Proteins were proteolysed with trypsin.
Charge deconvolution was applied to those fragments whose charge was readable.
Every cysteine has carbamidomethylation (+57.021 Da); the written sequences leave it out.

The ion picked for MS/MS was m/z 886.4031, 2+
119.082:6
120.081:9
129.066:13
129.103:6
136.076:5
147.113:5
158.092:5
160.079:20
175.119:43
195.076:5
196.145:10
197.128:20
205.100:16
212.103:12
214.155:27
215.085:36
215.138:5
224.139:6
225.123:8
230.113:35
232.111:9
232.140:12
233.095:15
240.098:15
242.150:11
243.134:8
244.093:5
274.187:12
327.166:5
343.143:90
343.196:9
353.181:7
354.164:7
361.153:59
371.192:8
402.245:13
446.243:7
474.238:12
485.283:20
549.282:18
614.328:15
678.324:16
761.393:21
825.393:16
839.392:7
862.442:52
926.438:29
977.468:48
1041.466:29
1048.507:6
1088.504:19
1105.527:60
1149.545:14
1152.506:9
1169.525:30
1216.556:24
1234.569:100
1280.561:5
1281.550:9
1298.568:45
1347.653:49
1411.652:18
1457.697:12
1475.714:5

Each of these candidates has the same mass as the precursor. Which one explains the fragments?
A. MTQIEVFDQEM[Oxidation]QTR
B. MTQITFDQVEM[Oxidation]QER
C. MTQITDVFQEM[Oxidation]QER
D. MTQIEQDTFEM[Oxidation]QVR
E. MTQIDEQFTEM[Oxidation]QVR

The peptide is MTQIEQDTFEM[Oxidation]QVR (D). Matched ions (b and y): 7 for A, 6 for B, 6 for C, 14 for D and 11 for E.

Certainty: 0.99
Ion assignments: 1234.57 -> y10-CH4SO, 343.14 -> b3-H2O, 1105.53 -> y9-CH4SO, 361.15 -> b3, 862.44 -> y7-CH4SO, 1347.65 -> y11-CH4SO, 977.47 -> y8-CH4SO, 1298.57 -> y10, 175.12 -> y1, 215.09 -> b2-H2O, 230.11 -> internal-TQ, 1169.53 -> y9, 1041.47 -> y8, 926.44 -> y7, 214.16 -> internal-QI-CO, 761.39 -> y6-CH4SO, 485.28 -> y4-CH4SO, 1411.65 -> y11, 549.28 -> y4, 825.39 -> y6, 678.32 -> y5, 205.10 -> a2, 233.10 -> b2, 614.33 -> y5-CH4SO, 402.25 -> y3, 474.24 -> b4, 274.19 -> y2, 212.10 -> internal-TQ-H2O, 242.15 -> internal-QI, 1281.55 -> y10-NH3, 1152.51 -> y9-NH3, 343.20 -> internal-TQI, 120.08 -> imm(F), 371.19 -> internal-QIE, 225.12 -> internal-IE-H2O, 243.13 -> internal-IE, 446.24 -> a4, 353.18 -> internal-QIE-H2O, 158.09 -> y1-NH3, 215.14 -> internal-IE-CO, 1280.56 -> y10-H2O, 1475.71 -> y12-CH4SO, 244.09 -> internal-QD